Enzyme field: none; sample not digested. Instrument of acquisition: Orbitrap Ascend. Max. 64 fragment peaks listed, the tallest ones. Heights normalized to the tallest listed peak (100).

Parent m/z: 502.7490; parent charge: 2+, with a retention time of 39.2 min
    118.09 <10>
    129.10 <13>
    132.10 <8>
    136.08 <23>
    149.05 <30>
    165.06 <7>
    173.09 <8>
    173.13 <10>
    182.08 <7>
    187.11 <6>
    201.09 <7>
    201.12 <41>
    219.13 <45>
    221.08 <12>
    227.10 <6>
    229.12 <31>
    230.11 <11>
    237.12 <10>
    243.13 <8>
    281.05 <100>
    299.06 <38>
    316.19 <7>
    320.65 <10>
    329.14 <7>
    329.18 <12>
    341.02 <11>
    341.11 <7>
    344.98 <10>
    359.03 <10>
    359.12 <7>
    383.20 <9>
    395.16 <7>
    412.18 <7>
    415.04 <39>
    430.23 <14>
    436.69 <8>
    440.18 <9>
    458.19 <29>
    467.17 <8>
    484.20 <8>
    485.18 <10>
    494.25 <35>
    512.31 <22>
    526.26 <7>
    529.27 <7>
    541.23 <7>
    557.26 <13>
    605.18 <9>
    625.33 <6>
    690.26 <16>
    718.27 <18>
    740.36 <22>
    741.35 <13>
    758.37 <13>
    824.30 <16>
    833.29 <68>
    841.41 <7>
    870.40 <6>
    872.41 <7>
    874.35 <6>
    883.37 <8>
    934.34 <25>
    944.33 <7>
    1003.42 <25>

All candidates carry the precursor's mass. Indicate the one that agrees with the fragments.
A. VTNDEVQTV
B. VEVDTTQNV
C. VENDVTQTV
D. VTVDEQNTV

The peptide is VENDVTQTV (C). b and y ions matched: 3 for A, 2 for B, 5 for C and 3 for D.

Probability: 99%
Matched peaks: 118.09 -> y1, 219.13 -> y2, 229.12 -> b2, 458.19 -> b4, 557.26 -> b5, 329.18 -> y3-H2O, 430.23 -> y4-H2O, 758.37 -> y7-H2O, 440.18 -> b4-H2O, 201.12 -> a2, 529.27 -> a5, 329.14 -> NDV internal, 341.11 -> END-H2O internal, 359.12 -> END internal